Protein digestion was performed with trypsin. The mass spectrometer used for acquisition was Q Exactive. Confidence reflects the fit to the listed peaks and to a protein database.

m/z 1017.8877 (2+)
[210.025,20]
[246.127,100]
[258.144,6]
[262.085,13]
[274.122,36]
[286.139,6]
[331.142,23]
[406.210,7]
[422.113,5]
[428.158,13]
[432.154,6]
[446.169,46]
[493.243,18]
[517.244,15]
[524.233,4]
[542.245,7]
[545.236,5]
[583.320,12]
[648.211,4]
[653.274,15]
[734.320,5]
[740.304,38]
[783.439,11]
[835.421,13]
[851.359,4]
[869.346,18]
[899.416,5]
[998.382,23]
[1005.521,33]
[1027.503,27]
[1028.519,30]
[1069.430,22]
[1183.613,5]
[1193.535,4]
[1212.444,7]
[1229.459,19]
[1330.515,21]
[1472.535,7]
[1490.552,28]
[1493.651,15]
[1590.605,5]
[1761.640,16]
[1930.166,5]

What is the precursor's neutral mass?
Applying (m/z − 1.00728) × 2 yields 2033.761 Da.

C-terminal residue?
Lysine, symbol K.

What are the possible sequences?
- C(cam)LGDVC(cam)TC(cam)AEESC(cam)SMQK (confidence 0.99)

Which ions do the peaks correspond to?
406.210: y3+, 493.243: y4+, 653.274: y5+, 740.304: y6+, 869.346: y7+, 998.382: y8+, 1069.430: y9+, 1229.459: y10+, 1330.515: y11+, 1490.552: y12+, 1761.640: y15+, 274.122: b2+, 331.142: b3+, 446.169: b4+, 545.236: b5+, 258.144: y2-NH3+, 1212.444: y10-NH3+, 1472.535: y12-H2O+, 428.158: b4-H2O+, 246.127: a2+, 517.244: a5+, 262.085: int(C(cam)T), 286.139: int(LGD), 422.113: int(C(cam)TC(cam)), 432.154: int(GDVC(cam))